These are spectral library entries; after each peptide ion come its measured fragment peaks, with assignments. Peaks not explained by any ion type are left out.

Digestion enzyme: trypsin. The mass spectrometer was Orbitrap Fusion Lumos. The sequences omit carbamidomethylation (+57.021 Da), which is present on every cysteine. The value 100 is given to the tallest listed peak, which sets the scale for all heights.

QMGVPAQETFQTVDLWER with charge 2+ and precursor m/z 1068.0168
[1719.820 100] (y14+)
[603.325 71] (y4+)
[1294.646 55] (y10+)
[317.128 39] (b3+)
[1423.683 38] (y11+)
[1193.595 33] (y9+)
[918.468 25] (y7+)
[260.106 24] (b2+)
[1622.783 22] (y13+)
[297.156 20] (int. PAQ)
[1551.743 19] (y12+)
[718.349 19] (y5+)
[299.117 18] (b3-H2O+)
[398.187 16] (b4-H2O+)
[1875.921 14] (y16+)
[1046.526 14] (y8+)
[1534.723 14] (y12-NH3+)
[426.198 14] (int. PAQE)
[817.422 13] (y6+)
[300.102 12] (b3-NH3+)
[490.241 12] (y3+)
[175.119 12] (y1+)
[243.080 11] (b2-NH3+)
[1029.503 10] (y8-NH3+)
[1701.820 9] (y14-H2O+)
[242.095 8] (b2-H2O+)
[1405.677 8] (y11-H2O+)
[527.247 7] (int. PAQET)
[169.097 7] (int. PA)
[416.196 6] (b4+)
Confidence in the match: confident, 99%

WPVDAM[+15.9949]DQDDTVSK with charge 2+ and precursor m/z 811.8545
[234.144 100] (y2+)
[159.091 93] (imm. W)
[1176.496 78] (y11-CH4SO+)
[1240.490 67] (y11+)
[383.202 55] (b3+)
[1436.611 55] (y13+)
[907.392 54] (y8+)
[169.133 51] (int. PV-CO)
[312.155 51] (int. PVD)
[1275.560 48] (y12-CH4SO+)
[990.431 45] (y9-CH4SO+)
[1061.471 45] (y10-CH4SO+)
[256.143 41] (a2+)
[792.369 37] (y7+)
[549.286 35] (y5+)
[434.261 35] (y4+)
[1125.460 32] (y10+)
[147.112 27] (y1+)
[284.139 26] (b2+)
[664.312 26] (y6+)
[1339.561 25] (y12+)
[333.212 22] (y3+)
[197.128 20] (int. PV)
[1189.443 19] (b10+)
[216.134 18] (y2-H2O+)
[645.255 16] (int. PVDAM[+15.9949]D)
[1290.485 15] (b11+)
[530.227 14] (int. PVDAM[+15.9949])
[775.352 14] (y7-NH3+)
Confidence in the match: confident, 99%

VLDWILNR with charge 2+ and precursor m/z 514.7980
[816.437 100] (y6+)
[701.410 44] (y5+)
[185.165 35] (a2+)
[175.119 19] (y1+)
[929.519 18] (y7+)
[402.247 12] (y3+)
[213.159 9] (b2+)
[328.188 9] (b3+)
[302.115 6] (int. DW)
[415.198 5] (int. LDW)
[201.124 4] (int. LD-CO)
[385.221 4] (y3-NH3+)
[229.118 4] (int. LD)
Confidence in the match: confident, 98%

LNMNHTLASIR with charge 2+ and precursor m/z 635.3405
[797.464 100] (y7+)
[660.405 86] (y6+)
[911.507 84] (y8+)
[1042.549 69] (y9+)
[559.357 46] (y5+)
[228.135 45] (b2+)
[1156.590 41] (y10+)
[1139.572 33] (y10-NH3+)
[175.119 29] (y1+)
[446.273 24] (y4+)
[894.480 19] (y8-NH3+)
[375.236 12] (y3+)
[513.266 10] (y9-NH3++)
Confidence in the match: confident, 99%

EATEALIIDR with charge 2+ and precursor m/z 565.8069
[700.437 100] (y6+)
[629.399 83] (y5+)
[516.315 73] (y4+)
[930.522 54] (y8+)
[829.479 43] (y7+)
[403.231 41] (y3+)
[175.119 34] (y1+)
[173.092 23] (a2+)
[284.125 21] (b3-H2O+)
[231.098 20] (int. TE)
[302.135 20] (b3+)
[484.206 18] (b5-H2O+)
[201.087 16] (b2+)
[413.167 14] (b4-H2O+)
[183.077 13] (b2-H2O+)
[290.147 13] (y2+)
[811.471 11] (y7-H2O+)
[203.103 10] (int. TE-CO)
[213.088 8] (int. TE-H2O)
[273.120 7] (y2-NH3+)
Confidence in the match: confident, 99%